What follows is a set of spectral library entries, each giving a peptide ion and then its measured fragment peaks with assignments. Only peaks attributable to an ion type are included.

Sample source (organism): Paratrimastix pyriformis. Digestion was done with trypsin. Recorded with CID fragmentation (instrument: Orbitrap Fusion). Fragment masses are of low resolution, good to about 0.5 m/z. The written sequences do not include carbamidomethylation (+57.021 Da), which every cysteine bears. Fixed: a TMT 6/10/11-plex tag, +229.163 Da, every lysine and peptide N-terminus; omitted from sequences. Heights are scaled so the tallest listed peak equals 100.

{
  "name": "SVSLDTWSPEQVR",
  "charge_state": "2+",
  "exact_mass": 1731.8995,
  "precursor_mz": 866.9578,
  "productMz": [317.2, 388.4, 402.3, 416.3, 503.2, 504.3, 598.2, 611.3, 616.4, 617.3, 628.3, 629.3, 715.3, 716.3, 731.4, 832.4, 833.3, 901.6, 902.8, 990.5, 1000.5, 1002.5, 1018.5, 1087.6, 1105.6, 1117.5, 1230.7, 1317.8, 1331.8],
  "y": [16, 7, 13, 9, 20, 4, 4, 7, 10, 5, 19, 8, 20, 10, 100, 12, 8, 10, 6, 4, 5, 76, 12, 8, 19, 11, 5, 11, 7],
  "ann": ["b1", "a2", "y3", "b2", "b3", "b3 13C", "b4-18", "y5-17", "b4", "b4 13C", "y5", "y5 13C", "y6", "y6 13C", "b5", "b6", "b6 13C", "y7", "y7 13C", "a7", "b7-18", "y8", "b7", "b8-18", "b8", "y9", "y10", "y11", "b10"]
}
Assignment confidence: 99%